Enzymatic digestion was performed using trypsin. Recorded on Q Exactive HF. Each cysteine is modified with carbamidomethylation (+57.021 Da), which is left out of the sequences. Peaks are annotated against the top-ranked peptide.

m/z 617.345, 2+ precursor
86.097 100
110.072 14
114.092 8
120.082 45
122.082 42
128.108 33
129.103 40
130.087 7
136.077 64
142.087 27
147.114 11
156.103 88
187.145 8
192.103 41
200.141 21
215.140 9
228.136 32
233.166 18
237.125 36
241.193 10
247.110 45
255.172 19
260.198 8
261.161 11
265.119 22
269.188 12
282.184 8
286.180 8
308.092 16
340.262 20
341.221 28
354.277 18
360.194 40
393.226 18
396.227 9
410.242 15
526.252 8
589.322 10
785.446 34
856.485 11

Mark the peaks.
147.114 = y1; 260.198 = y2; 589.322 = y5; 785.446 = y7; 393.226 = y7^2; 856.485 = y8; 265.119 = b2; 129.103 = y1-H2O; 130.087 = y1-NH3; 247.110 = b2-H2O; 360.194 = b3-H2O; 237.125 = a2; 282.184 = internal LAP; 286.180 = internal TLA; 526.252 = internal PVAEE; 86.097 = Imm-L/I; 136.077 = Imm-Y

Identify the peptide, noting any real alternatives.
YTLAPVAEELK
Posterior probability: 99%

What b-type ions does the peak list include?
b2.